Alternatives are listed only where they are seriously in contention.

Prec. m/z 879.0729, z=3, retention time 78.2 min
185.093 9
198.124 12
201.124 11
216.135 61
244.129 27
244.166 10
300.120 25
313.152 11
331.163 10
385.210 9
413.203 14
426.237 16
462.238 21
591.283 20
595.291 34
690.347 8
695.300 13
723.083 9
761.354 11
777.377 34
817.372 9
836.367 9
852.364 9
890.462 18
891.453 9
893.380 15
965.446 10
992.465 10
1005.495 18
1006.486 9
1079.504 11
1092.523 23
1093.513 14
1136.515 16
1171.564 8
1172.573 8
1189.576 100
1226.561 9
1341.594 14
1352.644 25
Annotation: y3 +WEK at 462.24; y4 +E at 591.28; y5 +V at 690.35; y6 +S at 777.38; y7 +I at 890.46; y8 +D at 1005.50; y9 +S at 1092.52; y10 +P at 1189.58; y10²⁺ at 595.29; y11 +Y at 1352.64; b2 +(cam)-SV at 244.13; b3 +S at 331.16; b7 at 852.36; b8 +I at 965.45; b9 +N at 1079.50; b10 +G at 1136.52; y10-H2O at 1171.56; b3-H2O at 313.15; b4-H2O at 426.24; a2 at 216.14; int PS at 185.09; int SL at 201.12; int PSD at 300.12; int PSDI at 413.20; y10-H2O isotope at 1172.57
Assignment: (cam)-SVSLTC(cam)M(ox)INGFYPSDISVEWEK (prob. 70%)

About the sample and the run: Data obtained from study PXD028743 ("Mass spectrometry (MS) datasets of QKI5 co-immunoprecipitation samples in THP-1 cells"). Organism(s): Homo sapiens. Recorded for this sample: strain: THP-1; material: nuclear lysate; treatment: anti-QKI5 immunoprecipitation. Protein cleavage by trypsin. The instrument in this experiment was Q Exactive; ions were fragmented by HCD.